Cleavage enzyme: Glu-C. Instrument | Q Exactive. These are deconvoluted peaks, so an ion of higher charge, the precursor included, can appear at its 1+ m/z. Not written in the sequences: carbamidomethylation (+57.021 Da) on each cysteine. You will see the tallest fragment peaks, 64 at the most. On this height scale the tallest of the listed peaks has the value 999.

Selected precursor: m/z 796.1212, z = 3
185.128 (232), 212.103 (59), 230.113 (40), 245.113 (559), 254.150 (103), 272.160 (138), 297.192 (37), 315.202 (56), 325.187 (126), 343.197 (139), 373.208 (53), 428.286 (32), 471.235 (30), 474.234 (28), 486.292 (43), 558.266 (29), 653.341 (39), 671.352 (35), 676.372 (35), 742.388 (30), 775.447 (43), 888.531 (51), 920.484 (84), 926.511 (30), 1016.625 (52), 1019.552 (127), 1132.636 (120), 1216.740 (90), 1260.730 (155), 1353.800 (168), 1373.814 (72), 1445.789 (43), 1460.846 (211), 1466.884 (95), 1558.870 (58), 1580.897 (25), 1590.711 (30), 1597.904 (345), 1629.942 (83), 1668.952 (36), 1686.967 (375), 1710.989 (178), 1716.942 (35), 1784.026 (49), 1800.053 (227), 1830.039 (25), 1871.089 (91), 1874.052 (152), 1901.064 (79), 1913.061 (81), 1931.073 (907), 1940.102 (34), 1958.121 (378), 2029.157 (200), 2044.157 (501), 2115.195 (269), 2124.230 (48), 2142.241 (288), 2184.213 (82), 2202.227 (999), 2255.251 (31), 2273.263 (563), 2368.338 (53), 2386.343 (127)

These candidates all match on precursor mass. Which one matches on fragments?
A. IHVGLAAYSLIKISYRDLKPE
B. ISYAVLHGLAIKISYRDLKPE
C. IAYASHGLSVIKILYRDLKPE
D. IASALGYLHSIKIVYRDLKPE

Best fit: D

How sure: 0.99
Fragment matches:
- y2, 245.113
- y3, 373.208
- y4, 486.292
- y7, 920.484
- y8, 1019.552
- y9, 1132.636
- y10, 1260.730
- y11, 1373.814
- y12, 1460.846
- y13, 1597.904
- y14, 1710.989
- y15, 1874.052
- y16, 1931.073
- y17, 2044.157
- y18, 2115.195
- y19, 2202.227
- y20, 2273.263
- b2, 185.128
- b3, 272.160
- b4, 343.197
- b7, 676.372
- b9, 926.511
- b14, 1466.884
- b15, 1629.942
- b17, 1901.064
- b19, 2142.241
- y16-H2O, 1913.061
- y19-H2O, 2184.213
- y20-H2O, 2255.251
- b3-H2O, 254.150
- b4-H2O, 325.187
- b19-H2O, 2124.230
- a4, 315.202
- prec, 2386.343
- internal ASA-H2O, 212.103
- internal ASA, 230.113
- internal GYLH, 471.235